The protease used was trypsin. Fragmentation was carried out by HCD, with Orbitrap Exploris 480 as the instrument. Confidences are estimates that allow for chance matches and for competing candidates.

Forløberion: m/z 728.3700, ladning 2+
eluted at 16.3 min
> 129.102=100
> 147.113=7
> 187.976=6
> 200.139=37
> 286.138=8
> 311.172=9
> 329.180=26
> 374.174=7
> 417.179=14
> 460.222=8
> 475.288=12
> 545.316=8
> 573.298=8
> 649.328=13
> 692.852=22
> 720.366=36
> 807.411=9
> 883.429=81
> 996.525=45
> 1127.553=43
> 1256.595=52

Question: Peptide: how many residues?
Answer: It contains 12 residues.

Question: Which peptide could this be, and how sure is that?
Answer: AKEMLYAC[+71.0371]TNIK
Estimated confidence: 90%

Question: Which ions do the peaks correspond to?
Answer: 129.102 = y1-H2O, 883.429 = y7, 1256.595 = y10, 996.525 = y8, 1127.553 = y9, 200.139 = b2, 720.366 = y6, 329.180 = b3, 692.852 = y11²⁺, 649.328 = y5, 475.288 = y4, 807.411 = b7, 311.172 = b3-H2O, 573.298 = b5, 460.222 = b4, 374.174 = internal EML, 147.113 = y1

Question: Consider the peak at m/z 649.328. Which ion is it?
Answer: The peak at m/z 649.328 belongs to y5, i.e. the last 5 residues (CTNIK), charge 1+.

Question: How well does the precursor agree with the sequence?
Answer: theoretical_mz=728.3704; error=-0.5 ppm.

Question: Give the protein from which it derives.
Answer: short-chain-enoyl-CoA hydratase (CPZ25_015200, A0A4P9CAJ7), residues 155 to 166.